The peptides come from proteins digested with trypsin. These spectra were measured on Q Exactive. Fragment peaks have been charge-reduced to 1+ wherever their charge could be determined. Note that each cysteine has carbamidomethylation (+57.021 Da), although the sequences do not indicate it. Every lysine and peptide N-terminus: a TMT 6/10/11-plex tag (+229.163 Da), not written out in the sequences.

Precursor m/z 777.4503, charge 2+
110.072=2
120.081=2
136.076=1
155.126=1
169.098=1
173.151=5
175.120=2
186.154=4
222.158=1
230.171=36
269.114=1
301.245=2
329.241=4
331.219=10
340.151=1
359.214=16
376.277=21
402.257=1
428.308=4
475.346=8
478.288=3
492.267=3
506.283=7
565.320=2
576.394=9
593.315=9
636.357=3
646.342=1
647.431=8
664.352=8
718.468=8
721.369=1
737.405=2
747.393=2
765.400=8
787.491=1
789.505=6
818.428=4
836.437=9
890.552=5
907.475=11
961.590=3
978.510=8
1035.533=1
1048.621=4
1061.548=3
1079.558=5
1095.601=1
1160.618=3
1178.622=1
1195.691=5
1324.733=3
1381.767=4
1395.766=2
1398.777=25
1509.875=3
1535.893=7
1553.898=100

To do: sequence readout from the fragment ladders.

A precursor at m/z 777.4503 with charge 2+ means a neutral mass of 1552.886 Da.

y-ion series, C-terminus onward, starting at 19.018 (water plus a proton):
y1 376.277: +357.259 = K(+229.16)
y2 475.346: +99.069 = V
y3 576.394: +101.048 = T
y4 647.431: +71.037 = A
y5 718.468: +71.037 = A
y6 789.505: +71.037 = A
y7 890.552: +101.047 = T
y8 961.590: +71.038 = A
y9 1048.621: +87.031 = S
y10 1195.691: +147.070 = F
The gap from the last y ion to the whole peptide (MH+) is 358.20, which corresponds to E with the terminal +229.16

Stepping through the b ions from the N-terminus, beginning from a proton (1.007):
b1 359.214: +358.207 = E with the terminal +229.16
b2 506.283: +147.069 = F
b3 593.315: +87.032 = S
b4 664.352: +71.037 = A
b5 765.400: +101.048 = T
b6 836.437: +71.037 = A
b7 907.475: +71.038 = A
b8 978.510: +71.035 = A
b9 1079.558: +101.048 = T
b10 1178.622: +99.064 = V
What is left from the last b ion to MH+ less water: 357.26 = K(+229.16)

The spectrum matches EFSATAAATVK, whose calculated mass is 1552.887 Da.

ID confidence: 0.99
Assigned peaks:
- 120.081: imm. F
- 230.171: whole tag
- 331.219: a1+
- 359.214: b1+
- 376.277: y1+
- 475.346: y2+
- 478.288: a2+
- 506.283: b2+
- 565.320: a3+
- 576.394: y3+
- 593.315: b3+
- 636.357: a4+
- 646.342: b4-H2O+
- 647.431: y4+
- 664.352: b4+
- 718.468: y5+
- 737.405: a5+
- 747.393: b5-H2O+
- 765.400: b5+
- 789.505: y6+
- 818.428: b6-H2O+
- 836.437: b6+
- 890.552: y7+
- 907.475: b7+
- 961.590: y8+
- 978.510: b8+
- 1048.621: y9+
- 1061.548: b9-H2O+
- 1079.558: b9+
- 1160.618: b10-H2O+
- 1178.622: b10+
- 1195.691: y10+
- 1553.898: precursor+